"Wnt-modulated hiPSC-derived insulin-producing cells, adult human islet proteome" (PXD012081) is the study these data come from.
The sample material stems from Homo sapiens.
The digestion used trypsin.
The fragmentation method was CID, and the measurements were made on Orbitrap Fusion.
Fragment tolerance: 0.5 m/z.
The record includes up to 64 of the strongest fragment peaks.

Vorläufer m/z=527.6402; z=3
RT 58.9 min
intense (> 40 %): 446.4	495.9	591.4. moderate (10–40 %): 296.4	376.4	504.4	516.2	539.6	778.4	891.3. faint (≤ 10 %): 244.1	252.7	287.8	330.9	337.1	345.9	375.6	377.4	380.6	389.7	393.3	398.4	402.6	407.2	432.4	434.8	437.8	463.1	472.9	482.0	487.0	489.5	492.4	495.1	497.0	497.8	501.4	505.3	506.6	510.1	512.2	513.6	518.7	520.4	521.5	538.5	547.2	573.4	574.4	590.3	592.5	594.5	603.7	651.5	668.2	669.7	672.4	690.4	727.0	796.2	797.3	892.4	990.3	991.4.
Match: (tmt)-FTDGQLVSQK(tmt) (99%)
Mods: a TMT 6/10/11-plex tag on the N-terminus and a TMT 6/10/11-plex tag on K10 | Chemical formula: C65[13C]8H119N15[15N]2O21 | Matched intensity: 62% | Bonds covered: 5 of 9 | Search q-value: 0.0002
Identified fragments: b7++ = 495.9; y3 = 591.4; b6++ = 446.4; y1 = 376.4; b8++ = 539.6; y2 = 504.4; b5 = 778.4; y3++ = 296.4; y4++ = 345.9; y3 iso1 = 592.5; y4 = 690.4; y2 iso1 = 505.3; y3-NH3 = 574.4; y3-H2O = 573.4